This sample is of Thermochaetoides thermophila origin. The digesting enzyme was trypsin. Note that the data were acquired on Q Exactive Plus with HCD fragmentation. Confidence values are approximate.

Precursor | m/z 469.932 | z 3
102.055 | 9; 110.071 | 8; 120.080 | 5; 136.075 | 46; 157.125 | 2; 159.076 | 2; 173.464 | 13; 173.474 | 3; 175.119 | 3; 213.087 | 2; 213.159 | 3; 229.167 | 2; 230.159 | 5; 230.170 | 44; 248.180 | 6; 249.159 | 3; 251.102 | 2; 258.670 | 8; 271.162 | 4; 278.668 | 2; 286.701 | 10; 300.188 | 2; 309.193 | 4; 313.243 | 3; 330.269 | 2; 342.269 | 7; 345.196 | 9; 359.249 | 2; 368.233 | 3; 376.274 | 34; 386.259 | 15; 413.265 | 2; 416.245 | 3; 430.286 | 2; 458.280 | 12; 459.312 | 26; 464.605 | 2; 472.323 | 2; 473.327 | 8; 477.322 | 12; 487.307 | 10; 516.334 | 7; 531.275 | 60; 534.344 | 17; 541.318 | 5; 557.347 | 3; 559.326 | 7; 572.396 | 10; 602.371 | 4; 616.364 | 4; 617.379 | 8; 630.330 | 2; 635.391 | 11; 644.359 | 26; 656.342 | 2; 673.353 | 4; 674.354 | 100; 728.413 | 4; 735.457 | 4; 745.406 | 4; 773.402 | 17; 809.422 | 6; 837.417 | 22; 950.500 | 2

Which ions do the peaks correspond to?
y1 at 376.274 | y2 at 477.322 | y3 at 534.344 | y4 at 635.391 | b1 at 416.245 | b2 at 531.275 | b3 at 644.359 | b4 at 773.402 | y1-NH3 at 359.249 | y2-H2O at 459.312 | y2-H2O^2+ at 230.159 | y3-H2O at 516.334 | y3-H2O^2+ at 258.670 | y4-H2O at 617.379 | y4-H2O^2+ at 309.193 | a3 at 616.364 | a4 at 745.406 | imm. E at 102.055 | cleaved tag at 230.170

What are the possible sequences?
[TMT6plex]-WDIETGTK[TMT6plex]
Est. probability: 99%

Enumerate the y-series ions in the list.
y1, y2, y3 and y4.